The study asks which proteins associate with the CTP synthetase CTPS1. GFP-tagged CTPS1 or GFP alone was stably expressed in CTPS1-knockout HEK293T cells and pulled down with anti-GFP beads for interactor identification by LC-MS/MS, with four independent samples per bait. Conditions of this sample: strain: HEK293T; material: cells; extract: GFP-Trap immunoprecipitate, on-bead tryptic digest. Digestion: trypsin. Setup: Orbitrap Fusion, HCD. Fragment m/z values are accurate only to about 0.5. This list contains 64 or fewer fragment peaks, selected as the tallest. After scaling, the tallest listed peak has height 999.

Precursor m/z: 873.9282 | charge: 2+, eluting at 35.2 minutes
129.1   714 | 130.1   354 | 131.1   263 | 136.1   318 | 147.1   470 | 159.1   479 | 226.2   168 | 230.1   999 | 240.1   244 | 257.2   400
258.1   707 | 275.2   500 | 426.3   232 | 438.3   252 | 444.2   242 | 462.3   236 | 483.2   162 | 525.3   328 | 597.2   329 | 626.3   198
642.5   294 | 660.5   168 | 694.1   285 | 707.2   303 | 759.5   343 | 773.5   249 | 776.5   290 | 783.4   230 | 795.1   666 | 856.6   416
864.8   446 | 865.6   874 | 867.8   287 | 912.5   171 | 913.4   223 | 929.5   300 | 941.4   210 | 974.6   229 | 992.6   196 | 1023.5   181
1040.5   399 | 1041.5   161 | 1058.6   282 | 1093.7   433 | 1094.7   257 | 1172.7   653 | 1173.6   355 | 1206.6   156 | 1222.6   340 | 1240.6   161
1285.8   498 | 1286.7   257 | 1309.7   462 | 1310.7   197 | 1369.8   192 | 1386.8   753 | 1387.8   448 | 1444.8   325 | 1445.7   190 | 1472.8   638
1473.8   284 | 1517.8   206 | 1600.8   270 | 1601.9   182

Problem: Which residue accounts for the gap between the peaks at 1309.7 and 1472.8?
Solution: Observed difference: 163.1. Matching residue: tyrosine (Y). Residue mass: 163.1.

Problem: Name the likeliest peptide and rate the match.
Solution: SAAMTLNERFTSYQK
Reliability: 99%
Close rivals: -

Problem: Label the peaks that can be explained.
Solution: y1 (147.1), y2 (275.2), y3 (438.3), y4 (525.3), y5 (626.3), y6 (773.5), y7 (929.5), y8 (1058.6), y9 (1172.7), y10 (1285.8), y11 (1386.8), y11²⁺ (694.1), y12 (1517.8), y12²⁺ (759.5), y13²⁺ (795.1), b2 (159.1), b3 (230.1), b5 (462.3), b9 (974.6), b11 (1222.6), b12 (1309.7), b13 (1472.8), b14 (1600.8), y1-H2O (129.1), y2-H2O (257.2), y2-NH3 (258.1), y7-NH3 (912.5), y11-NH3 (1369.8), b5-H2O (444.2), prec-H2O²⁺ (864.8), immonium Y (136.1), y9 isotope (1173.6), y10 isotope (1286.7), b12 isotope (1310.7), y11 isotope (1387.8), b13 isotope (1473.8), b14 isotope (1601.9)

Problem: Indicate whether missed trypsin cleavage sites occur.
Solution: Uncut after R9; total 1.

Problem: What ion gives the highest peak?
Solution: m/z 230.1 represents b3, namely the first 3 residues (SAA), charge 1+.